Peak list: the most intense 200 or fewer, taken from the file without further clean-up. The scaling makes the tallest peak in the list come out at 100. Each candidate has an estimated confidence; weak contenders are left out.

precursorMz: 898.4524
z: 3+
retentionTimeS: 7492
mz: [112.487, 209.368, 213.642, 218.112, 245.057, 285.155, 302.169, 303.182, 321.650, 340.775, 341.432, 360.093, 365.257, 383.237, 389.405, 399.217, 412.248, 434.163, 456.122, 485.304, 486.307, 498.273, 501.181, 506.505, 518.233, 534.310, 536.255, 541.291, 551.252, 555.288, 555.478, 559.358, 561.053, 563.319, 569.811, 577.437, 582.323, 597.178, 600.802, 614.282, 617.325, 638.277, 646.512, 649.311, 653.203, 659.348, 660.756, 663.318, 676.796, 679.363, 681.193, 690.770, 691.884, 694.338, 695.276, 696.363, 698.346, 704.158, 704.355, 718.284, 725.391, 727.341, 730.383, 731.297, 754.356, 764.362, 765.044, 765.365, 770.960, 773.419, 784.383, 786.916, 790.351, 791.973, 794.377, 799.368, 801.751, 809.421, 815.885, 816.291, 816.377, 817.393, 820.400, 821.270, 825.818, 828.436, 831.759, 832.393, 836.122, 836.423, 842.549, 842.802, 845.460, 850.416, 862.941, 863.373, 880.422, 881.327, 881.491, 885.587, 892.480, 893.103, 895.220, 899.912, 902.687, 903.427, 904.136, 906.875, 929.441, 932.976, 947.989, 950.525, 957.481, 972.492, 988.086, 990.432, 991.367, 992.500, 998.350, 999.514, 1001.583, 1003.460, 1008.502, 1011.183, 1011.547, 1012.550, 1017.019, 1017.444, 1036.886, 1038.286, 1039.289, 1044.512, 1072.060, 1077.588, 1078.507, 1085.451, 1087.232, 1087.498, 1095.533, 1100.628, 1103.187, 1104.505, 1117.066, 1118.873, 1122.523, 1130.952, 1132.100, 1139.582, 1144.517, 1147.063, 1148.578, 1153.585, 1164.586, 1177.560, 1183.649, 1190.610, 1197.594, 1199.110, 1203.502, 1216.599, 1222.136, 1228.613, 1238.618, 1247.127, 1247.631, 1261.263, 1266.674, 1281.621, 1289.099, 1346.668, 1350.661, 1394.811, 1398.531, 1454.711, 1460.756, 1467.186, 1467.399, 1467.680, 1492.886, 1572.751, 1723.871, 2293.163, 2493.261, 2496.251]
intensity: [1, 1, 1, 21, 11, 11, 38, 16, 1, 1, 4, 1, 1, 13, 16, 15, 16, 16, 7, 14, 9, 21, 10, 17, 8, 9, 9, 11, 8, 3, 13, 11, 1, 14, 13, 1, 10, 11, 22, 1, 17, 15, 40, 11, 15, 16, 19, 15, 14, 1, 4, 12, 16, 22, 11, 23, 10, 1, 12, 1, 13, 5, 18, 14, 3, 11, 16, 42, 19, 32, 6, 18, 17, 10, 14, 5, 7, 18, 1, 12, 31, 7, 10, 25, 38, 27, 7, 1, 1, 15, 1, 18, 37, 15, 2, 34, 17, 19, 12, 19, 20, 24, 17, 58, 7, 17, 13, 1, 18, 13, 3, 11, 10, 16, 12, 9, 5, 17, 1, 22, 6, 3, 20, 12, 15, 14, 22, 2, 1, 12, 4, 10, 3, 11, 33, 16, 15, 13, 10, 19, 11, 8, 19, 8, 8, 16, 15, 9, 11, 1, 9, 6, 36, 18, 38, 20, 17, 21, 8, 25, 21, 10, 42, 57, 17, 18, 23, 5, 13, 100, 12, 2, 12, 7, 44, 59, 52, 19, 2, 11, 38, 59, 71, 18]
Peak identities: nothing assigned
Assignment: unassigned
Observed mass: 2692.335 Da

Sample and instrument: Organism: Homo sapiens. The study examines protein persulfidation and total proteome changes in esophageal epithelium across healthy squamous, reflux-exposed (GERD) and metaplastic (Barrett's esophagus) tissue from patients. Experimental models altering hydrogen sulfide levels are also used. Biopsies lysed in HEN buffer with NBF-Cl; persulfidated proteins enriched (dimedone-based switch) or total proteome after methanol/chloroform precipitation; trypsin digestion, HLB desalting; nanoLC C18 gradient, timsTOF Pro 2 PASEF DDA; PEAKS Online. The sample: material: esophageal biopsy. The digesting enzyme was trypsin. The spectra were recorded on timsTOF Pro 2.